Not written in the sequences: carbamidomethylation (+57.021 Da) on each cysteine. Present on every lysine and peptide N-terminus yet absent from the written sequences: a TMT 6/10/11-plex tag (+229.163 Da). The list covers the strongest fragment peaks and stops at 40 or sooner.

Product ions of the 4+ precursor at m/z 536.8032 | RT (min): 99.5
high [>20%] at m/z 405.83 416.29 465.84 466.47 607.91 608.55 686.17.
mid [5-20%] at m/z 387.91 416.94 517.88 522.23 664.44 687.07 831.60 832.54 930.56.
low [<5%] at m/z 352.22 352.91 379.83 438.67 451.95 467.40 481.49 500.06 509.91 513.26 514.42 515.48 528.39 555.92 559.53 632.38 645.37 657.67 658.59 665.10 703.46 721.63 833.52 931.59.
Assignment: SIMAAAGVPVVEGYHGK
Reliability: 99%
Modifications: only the fixed ones
Bond coverage: 6 of 16
Neutral mass: 2143.184 Da
Peak labels: b6²⁺ = 387.91, y9³⁺ = 405.83, y2-NH3 or b7²⁺ = 416.29, b8²⁺ = 465.84, b9²⁺ = 514.42, y9²⁺ = 607.91, b4 = 632.38, y10²⁺ = 657.67, y11²⁺ = 686.17, b5 = 703.46, y12²⁺ = 721.63, b7 = 831.60, b7 isotope = 832.54, b8 = 930.56, b8 isotope = 931.59

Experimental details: Species: Mus musculus. The sample: strain: RAW 264.7; material: macrophage cells; extract: streptavidin enrichment of probe-crosslinked proteins. The proteins underwent trypsin digestion. Note that fragmentation was by CID. Fragments were measured at unit resolution, so match them within 0.5 m/z.